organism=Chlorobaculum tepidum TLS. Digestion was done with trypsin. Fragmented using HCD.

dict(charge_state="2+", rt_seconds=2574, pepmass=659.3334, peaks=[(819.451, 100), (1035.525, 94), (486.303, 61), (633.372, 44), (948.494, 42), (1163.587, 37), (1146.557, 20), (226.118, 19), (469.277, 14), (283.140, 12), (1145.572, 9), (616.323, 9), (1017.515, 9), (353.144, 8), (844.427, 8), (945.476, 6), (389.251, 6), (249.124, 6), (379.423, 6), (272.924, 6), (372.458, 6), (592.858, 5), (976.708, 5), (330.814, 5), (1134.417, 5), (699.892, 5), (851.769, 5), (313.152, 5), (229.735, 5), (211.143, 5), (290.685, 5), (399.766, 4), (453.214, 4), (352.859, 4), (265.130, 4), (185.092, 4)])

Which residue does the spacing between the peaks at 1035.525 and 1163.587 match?
That is a gap of 128.062, so it matches glutamine (Q) (residue mass 128.059).

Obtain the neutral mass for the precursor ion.
The expression (m/z − 1.00728) × 2 evaluates to 1316.652 Da.

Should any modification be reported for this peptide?
No reportable modification.

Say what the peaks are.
{"y3 +TIR": 389.251, "y4 +P": 486.303, "y5 +F": 633.372, "y6 +W": 819.451, "y7 +E": 948.494, "y8 +S": 1035.525, "y9 +Q": 1163.587, "b3 +GPQ": 283.140, "y4-17": 469.277, "y8-18": 1017.515, "y9-18": 1145.572, "y9-17": 1146.557, "b3-18": 265.130, "b4-17": 353.144, "internal-PQ": 226.118, "internal-PQS": 313.152}

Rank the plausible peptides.
GPQSEWFPTIR (high, 99%)

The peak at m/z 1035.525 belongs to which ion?
Identity of m/z 1035.525: y8 - the last 8 residues (SEWFPTIR), charge 1+.

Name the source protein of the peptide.
Chlorophyllide reductase subunit Z (bchZ, Q8KAN1), residues 276 to 286.

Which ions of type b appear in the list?
b3.